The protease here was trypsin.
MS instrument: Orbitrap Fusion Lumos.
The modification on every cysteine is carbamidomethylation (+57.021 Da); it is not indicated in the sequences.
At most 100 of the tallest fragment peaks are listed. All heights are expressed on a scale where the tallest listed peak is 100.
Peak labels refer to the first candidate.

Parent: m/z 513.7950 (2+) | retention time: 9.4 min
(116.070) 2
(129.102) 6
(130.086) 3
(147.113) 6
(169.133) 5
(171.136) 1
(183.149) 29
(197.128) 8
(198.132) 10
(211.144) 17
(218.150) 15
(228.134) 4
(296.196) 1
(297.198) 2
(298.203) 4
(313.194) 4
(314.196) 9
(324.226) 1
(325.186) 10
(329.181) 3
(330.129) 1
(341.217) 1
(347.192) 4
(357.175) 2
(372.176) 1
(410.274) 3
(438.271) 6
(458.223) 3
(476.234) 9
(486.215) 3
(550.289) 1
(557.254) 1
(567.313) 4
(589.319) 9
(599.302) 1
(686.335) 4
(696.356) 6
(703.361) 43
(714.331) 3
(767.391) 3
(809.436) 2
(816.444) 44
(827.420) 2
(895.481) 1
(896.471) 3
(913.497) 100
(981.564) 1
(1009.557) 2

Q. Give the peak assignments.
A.
m/z 129.102: y_1-H2O+
m/z 130.086: y_1-NH3+
m/z 147.113: y_1+
m/z 183.149: a_2+
m/z 211.144: b_2+
m/z 218.150: y_2+
m/z 228.134: int LN
m/z 324.226: b_3+
m/z 325.186: int PLN
m/z 329.181: y_3-H2O+
m/z 330.129: int EEA
m/z 341.217: int LNI
m/z 347.192: y_3+
m/z 357.175: int NIE
m/z 372.176: int IEE
m/z 410.274: a_4+
m/z 438.271: b_4+
m/z 458.223: y_4-H2O+
m/z 476.234: y_4+
m/z 486.215: int NIEE
m/z 567.313: int PLNIE
m/z 589.319: y_5+
m/z 686.335: y_6-NH3+
m/z 696.356: int PLNIEE
m/z 703.361: y_6+
m/z 809.436: b_7+
m/z 816.444: y_7+
m/z 895.481: y_8-H2O+
m/z 896.471: y_8-NH3+
m/z 913.497: y_8+

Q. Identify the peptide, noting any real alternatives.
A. LPLNIEEAK
Confidence: 0.99

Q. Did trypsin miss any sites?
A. The peptide contains none.

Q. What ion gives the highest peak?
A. The ion y_8+ accounts for m/z 913.497: the last 8 residues (PLNIEEAK), charge 1+.